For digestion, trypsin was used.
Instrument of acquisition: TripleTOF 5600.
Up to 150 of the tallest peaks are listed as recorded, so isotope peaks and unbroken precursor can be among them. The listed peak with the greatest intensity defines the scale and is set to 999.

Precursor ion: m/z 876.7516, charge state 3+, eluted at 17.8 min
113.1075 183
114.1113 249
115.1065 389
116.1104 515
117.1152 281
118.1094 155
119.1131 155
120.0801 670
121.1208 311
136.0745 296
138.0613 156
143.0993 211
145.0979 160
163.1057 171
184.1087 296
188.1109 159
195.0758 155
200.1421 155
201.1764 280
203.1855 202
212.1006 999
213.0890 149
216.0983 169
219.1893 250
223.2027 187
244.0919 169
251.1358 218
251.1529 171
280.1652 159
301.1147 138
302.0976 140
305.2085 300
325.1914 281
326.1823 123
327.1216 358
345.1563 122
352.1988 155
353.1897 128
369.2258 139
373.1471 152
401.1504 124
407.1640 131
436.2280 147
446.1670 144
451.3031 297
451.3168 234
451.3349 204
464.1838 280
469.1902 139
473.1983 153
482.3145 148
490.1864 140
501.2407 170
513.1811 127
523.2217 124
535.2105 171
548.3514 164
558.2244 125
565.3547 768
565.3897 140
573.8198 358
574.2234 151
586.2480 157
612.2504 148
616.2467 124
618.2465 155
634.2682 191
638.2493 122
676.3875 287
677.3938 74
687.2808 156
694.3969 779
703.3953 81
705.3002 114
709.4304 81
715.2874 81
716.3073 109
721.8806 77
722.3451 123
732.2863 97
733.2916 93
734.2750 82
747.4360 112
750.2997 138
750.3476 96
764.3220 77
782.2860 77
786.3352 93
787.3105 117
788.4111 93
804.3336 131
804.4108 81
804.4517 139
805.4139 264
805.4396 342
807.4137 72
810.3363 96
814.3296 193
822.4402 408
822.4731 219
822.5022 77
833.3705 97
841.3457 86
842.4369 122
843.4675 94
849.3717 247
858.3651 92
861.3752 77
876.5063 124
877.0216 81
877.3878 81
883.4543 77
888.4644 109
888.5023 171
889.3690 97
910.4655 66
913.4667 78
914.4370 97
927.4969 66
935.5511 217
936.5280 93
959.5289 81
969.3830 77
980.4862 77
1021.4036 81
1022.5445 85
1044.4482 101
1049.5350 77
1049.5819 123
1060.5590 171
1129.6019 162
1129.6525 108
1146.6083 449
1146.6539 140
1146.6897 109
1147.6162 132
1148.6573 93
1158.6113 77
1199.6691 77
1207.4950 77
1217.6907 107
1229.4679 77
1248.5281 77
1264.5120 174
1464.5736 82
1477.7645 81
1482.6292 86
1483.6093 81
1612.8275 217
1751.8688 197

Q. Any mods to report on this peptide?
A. Modified: yes (an iTRAQ 8-plex tag on K22).

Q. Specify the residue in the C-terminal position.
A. The residue is lysine (K).

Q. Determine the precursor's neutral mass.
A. 2627.233 Da, where the mass equals 3 times (m/z − 1.00728).

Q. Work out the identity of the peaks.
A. 451.3168: y1, 565.3547: y2, 694.3969: y3, 822.4731: y4, 935.5511: y5, 1049.5819: y6, 1146.6539: y7, 573.8198: y7^2, 1217.6907: y8, 804.4108: y12^2, 464.1838: b4, 535.2105: b5, 750.2997: b7, 849.3717: b8, 1021.4036: b10, 1207.4950: b12, 1264.5120: b13, 1482.6292: b15, 676.3875: y3-18, 804.4517: y4-18, 805.4396: y4-17, 1129.6019: y7-17, 1199.6691: y8-18, 446.1670: b4-18, 618.2465: b6-18, 732.2863: b7-18, 889.3690: b9-17, 1464.5736: b15-18, 244.0919: internal EGG, 301.1147: internal GQD, 302.0976: internal GDE, 136.0745: immonium Y, 113.1075: reporter ion, 114.1113: reporter ion, 115.1065: reporter ion, 116.1104: reporter ion, 117.1152: reporter ion, 118.1094: reporter ion, 119.1131: reporter ion, 121.1208: reporter ion, 677.3938: y3-18 M+1, 733.2916: b7-18 M+1

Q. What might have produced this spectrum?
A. YGQDATNVGDEGGFAPNIQENK(itraq8) (99%)

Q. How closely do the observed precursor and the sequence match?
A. Theory gives m/z 876.7542; the error is then -2.9 ppm.

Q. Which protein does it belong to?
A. phosphopyruvate hydratase (Ahy_B05g074162, A0A444YY24), residues 205 to 226 (other genes whose proteins hold it: 1).

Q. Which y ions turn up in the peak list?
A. y1, y2, y3, y4, y5, y6, y7, y8 and y12.

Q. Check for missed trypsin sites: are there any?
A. No site was missed.